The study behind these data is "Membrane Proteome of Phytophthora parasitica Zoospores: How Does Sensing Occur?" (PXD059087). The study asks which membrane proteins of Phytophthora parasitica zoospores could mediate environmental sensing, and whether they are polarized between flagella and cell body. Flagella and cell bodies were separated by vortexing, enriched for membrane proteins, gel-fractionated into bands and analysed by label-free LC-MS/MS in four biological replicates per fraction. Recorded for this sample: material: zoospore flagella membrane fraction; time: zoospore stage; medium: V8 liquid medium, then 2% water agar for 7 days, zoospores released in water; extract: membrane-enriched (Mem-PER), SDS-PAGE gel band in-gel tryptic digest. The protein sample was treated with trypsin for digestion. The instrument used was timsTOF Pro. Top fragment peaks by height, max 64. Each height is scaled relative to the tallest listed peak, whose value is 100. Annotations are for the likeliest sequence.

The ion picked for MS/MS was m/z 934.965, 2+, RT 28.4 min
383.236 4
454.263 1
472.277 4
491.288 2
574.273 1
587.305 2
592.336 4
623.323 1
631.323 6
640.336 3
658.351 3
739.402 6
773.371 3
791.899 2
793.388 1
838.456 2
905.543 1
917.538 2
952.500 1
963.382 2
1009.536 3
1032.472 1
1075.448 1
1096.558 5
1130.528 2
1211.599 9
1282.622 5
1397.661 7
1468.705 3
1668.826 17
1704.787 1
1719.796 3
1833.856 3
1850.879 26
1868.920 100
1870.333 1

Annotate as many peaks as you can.
383.236 [b4-H2O]; 454.263 [b5-H2O]; 472.277 [b5]; 491.288 [y5]; 587.305 [b6]; 592.336 [y6]; 640.336 [b7-H2O]; 658.351 [b7]; 739.402 [y7]; 773.371 [b8]; 838.456 [y8]; 952.500 [y9]; 1009.536 [y10]; 1096.558 [y11]; 1130.528 [b12]; 1211.599 [y12]; 1282.622 [y13]; 1397.661 [y14]; 1468.705 [y15]; 1668.826 [y17]; 1704.787 [b18-H2O]

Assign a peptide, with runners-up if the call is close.
1) TVSIADADSGNVFTGSTVK | 99%

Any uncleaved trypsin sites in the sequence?
The peptide contains none.

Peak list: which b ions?
b5, b6, b7, b8 and b12.